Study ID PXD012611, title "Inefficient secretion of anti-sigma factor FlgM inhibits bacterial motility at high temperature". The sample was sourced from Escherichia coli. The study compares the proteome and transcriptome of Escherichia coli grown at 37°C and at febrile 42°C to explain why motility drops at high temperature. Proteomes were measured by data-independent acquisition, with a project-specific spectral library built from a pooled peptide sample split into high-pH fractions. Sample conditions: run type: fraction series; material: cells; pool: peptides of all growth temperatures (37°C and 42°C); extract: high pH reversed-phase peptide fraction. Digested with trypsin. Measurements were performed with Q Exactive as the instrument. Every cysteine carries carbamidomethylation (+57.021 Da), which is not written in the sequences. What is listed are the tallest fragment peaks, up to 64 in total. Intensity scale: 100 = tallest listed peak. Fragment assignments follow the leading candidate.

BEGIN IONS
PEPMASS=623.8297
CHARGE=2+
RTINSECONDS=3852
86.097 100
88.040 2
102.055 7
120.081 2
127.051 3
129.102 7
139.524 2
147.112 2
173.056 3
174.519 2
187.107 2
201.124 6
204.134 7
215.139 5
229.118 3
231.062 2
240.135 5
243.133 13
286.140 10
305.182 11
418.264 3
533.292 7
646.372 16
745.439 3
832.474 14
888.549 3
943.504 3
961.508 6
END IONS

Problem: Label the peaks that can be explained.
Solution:
- 147.112: y1 +K
- 204.134: y2 +G
- 305.182: y3 +T
- 418.264: y4 +L
- 533.292: y5 +D
- 646.372: y6 +L
- 745.439: y7 +V
- 832.474: y8 +S
- 961.508: y9 +E
- 173.056: b2 +GD
- 286.140: b3 +L
- 129.102: y1-H2O
- 187.107: y2-NH3
- 943.504: y9-H2O
- 201.124: internal DL-CO
- 215.139: internal LT
- 229.118: internal DL
- 243.133: internal LE
- 86.097: imm L/I
- 88.040: imm D
- 102.055: imm E

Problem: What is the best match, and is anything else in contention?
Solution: GDLESVLDLTGK
Est. probability: 0.99

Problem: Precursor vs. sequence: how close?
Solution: By calculation the m/z is 623.8299, which means an error of -0.3 ppm.